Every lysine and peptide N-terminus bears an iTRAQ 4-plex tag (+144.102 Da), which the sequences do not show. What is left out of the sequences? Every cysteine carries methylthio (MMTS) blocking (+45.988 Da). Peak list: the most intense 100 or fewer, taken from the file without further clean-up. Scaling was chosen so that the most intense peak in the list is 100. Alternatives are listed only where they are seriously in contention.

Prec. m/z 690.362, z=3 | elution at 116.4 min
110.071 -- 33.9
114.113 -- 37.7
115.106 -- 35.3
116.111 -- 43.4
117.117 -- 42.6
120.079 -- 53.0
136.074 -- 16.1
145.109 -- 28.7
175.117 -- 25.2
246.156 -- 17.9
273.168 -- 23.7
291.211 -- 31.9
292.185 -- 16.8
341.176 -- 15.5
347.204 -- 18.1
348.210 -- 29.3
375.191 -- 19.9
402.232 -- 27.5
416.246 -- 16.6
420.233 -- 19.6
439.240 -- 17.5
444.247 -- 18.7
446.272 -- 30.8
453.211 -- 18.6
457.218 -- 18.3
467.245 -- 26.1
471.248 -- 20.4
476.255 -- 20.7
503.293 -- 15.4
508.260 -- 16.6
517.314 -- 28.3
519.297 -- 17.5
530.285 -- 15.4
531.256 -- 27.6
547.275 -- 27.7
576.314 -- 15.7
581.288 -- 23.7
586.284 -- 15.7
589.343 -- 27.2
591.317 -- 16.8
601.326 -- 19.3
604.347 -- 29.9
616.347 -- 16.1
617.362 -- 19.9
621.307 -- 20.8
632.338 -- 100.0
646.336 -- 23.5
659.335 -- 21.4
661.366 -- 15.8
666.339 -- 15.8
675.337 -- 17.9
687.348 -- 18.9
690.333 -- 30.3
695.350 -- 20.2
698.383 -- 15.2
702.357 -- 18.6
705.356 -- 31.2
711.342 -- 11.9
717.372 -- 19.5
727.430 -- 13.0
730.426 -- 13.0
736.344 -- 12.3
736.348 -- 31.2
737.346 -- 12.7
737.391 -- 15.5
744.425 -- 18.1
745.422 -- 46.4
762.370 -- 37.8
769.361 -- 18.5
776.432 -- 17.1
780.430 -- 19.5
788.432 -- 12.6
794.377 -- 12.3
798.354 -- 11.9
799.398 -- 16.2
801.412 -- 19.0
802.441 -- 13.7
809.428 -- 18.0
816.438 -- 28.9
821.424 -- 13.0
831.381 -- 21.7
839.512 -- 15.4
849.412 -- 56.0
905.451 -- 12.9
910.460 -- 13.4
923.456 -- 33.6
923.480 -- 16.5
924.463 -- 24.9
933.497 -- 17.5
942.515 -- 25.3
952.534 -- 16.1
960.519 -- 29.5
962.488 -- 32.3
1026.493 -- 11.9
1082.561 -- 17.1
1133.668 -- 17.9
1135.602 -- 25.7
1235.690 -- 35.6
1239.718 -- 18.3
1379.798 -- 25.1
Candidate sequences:
#1 TTVGEIASGFLSGGTPSTSR 99%
Backbone bonds with an ion: 13 of 19 | Species: Acidithiobacillus ferrooxidans | Observed mass: 2068.064 Da | Order not fixed by the main ion series: A7-G9, G14-T15, P16-S19
Peak annotations:
* 114.113 = reporter
* 115.106 = reporter
* 116.111 = reporter
* 117.117 = reporter
* 120.079 = imm(F)
* 145.109 = cleaved tag
* 175.117 = y1+
* 246.156 = b1+
* 347.204 = b2+
* 446.272 = b3+
* 503.293 = b4+
* 547.275 = y5+
* 632.338 = b5+
* 687.348 = y7-H2O+
* 705.356 = y7+
* 745.422 = b6+
* 762.370 = y8+
* 831.381 = y9-H2O+
* 849.412 = y9+
* 942.515 = b9-H2O+
* 960.519 = b9+
* 962.488 = y10+

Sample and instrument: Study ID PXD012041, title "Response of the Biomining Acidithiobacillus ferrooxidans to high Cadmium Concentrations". This one is from Acidithiobacillus ferrooxidans ATCC 53993. Recorded for this sample: strain: ATCC 53993; material: cells; itraq mix: control (114), adapted to 100 mM CdSO4 (115), 60 min shock in 75 mM CdSO4 (116). The proteins were cleaved with trypsin. The instrument used was TripleTOF 5600.